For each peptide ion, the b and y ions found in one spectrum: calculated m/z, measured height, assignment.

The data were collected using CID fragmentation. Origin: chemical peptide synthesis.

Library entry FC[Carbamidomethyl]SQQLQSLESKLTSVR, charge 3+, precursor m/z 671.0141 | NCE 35
274.187: 0.01 y2
288.179: 0.01 y5^2
308.106: 0.08 b2
352.227: 0.01 y6^2
361.219: 0.01 y3
395.138: 0.01 b3
395.743: 0.02 y7^2
460.264: 0.01 y8^2
462.267: 0.03 y4
516.806: 0.01 y9^2
523.197: 0.01 b4
560.322: 0.06 y10^2
575.351: 0.04 y5
624.351: 0.06 y11^2
651.255: 0.02 b5
703.446: 0.01 y6
744.923: 0.11 y13^2
764.340: 0.01 b6
775.388: 0.01 b13^2
790.478: 0.01 y7
808.952: 0.10 y14^2
825.911: 0.01 b14^2
852.468: 1.00 y15^2
869.427: 0.01 b15^2
892.398: 0.02 b7
918.962: 0.01 b16^2
919.521: 0.01 y8
932.483: 0.07 y16^2
979.430: 0.01 b8
1032.605: 0.01 y9
1092.514: 0.01 b9
1119.637: 0.01 y10
1221.557: 0.01 b10
1247.695: 0.01 y11
1308.589: 0.01 b11
1360.779: 0.01 y12
1488.838: 0.01 y13

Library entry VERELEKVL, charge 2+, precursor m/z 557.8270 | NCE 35
229.118: 0.01 b2
231.170: 0.04 y2
301.200: 0.01 y5^2
314.177: 0.01 b5^2
359.265: 0.02 y3
365.721: 0.01 y6^2
378.698: 0.01 b6^2
385.219: 0.01 b3
442.745: 0.11 b7^2
443.771: 0.04 y7^2
488.308: 0.01 y4
492.280: 1.00 b8^2
508.293: 0.01 y8^2
514.262: 0.02 b4
601.392: 0.01 y5
627.346: 0.05 b5
730.435: 0.01 y6
756.389: 0.19 b6
884.484: 0.19 b7
886.536: 0.01 y7
983.552: 0.01 b8
1015.578: 0.01 y8

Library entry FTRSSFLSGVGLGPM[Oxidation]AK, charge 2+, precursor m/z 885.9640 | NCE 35
365.185: 0.02 y3
394.720: 0.01 y8^2
405.224: 0.08 b3
462.238: 0.18 y4
492.251: 0.09 b9^2
492.257: 0.09 b4
519.260: 0.31 y5
523.289: 0.05 y11^2
541.785: 0.14 b10^2
579.289: 0.08 b5
626.838: 0.20 b12^2
632.344: 0.17 y6
640.339: 0.17 y13^2
655.349: 0.12 b13^2
689.365: 0.72 y7
726.357: 0.28 b6
761.906: 0.23 y15^2
777.393: 0.11 b15^2
788.433: 0.14 y8
812.430: 0.56 y16^2
812.911: 0.56 b16^2
839.441: 0.55 b7
845.455: 0.87 y9
926.473: 0.33 b8
932.487: 0.31 y10
983.495: 0.18 b9
1045.571: 0.26 y11
1082.563: 1.00 b10
1139.584: 0.24 b11
1192.639: 0.13 y12
1252.668: 0.82 b12
1279.672: 0.05 y13
1309.690: 0.60 b13
1366.703: 0.17 y14
1406.743: 0.02 b14
1522.805: 0.04 y15
1553.778: 0.03 b15
1623.852: 0.08 y16
1624.815: 0.15 b16

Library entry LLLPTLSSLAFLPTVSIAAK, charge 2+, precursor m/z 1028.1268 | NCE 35
289.187: 0.01 y3
340.259: 0.01 b3
437.312: 0.01 b4
489.303: 0.03 y5
538.360: 0.02 b5
588.372: 0.03 y6
615.876: 0.01 y12^2
651.444: 0.06 b6
689.419: 0.08 y7
738.476: 0.05 b7
759.451: 0.01 y15^2
786.472: 0.43 y8
809.974: 0.01 y16^2
825.508: 0.04 b8
858.501: 0.36 y17^2
899.556: 0.26 y9
915.043: 0.10 y18^2
938.592: 0.09 b9
971.585: 0.03 y19^2
1009.629: 1.00 b10
1046.625: 0.31 y10
1117.662: 0.28 y11
1156.698: 0.19 b11
1230.746: 0.09 y12
1269.782: 0.12 b12
1317.778: 0.10 y13
1366.834: 0.01 b13
1517.894: 0.02 y15
1566.951: 0.01 b15
1618.941: 0.01 y16
1767.067: 0.01 b17

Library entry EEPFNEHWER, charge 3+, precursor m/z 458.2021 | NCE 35
175.119: 0.01 y1
259.092: 0.03 b2
304.162: 0.01 y2
314.154: 0.02 y4^2
356.145: 0.01 b3
378.675: 0.14 y5^2
435.696: 0.36 y6^2
442.183: 0.01 b7^2
490.241: 0.01 y3
503.214: 0.01 b4
509.230: 0.13 y7^2
557.757: 1.00 y8^2
622.278: 0.01 y9^2
627.300: 0.01 y4
746.299: 0.01 b6
756.342: 0.01 y5
870.385: 0.01 y6

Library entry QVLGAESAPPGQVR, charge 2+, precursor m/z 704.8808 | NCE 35
228.134: 0.01 b2
274.187: 0.02 y2
341.218: 0.02 b3
398.240: 0.01 b4
402.246: 0.01 y3
459.267: 0.01 y4
469.277: 0.02 b5
470.746: 0.01 y9^2
506.265: 0.01 y10^2
534.775: 0.01 y11^2
556.320: 0.05 y5
591.317: 0.07 y12^2
598.320: 0.06 b6
653.373: 1.00 y6
685.352: 0.05 b7
724.410: 0.11 y7
756.389: 0.35 b8
811.442: 0.15 y8
853.441: 0.01 b9
940.485: 0.09 y9
950.494: 0.01 b10
1007.516: 0.01 b11
1011.522: 0.02 y10
1068.543: 0.08 y11
1135.574: 0.01 b12
1181.627: 0.07 y12
1234.643: 0.02 b13
1280.696: 0.01 y13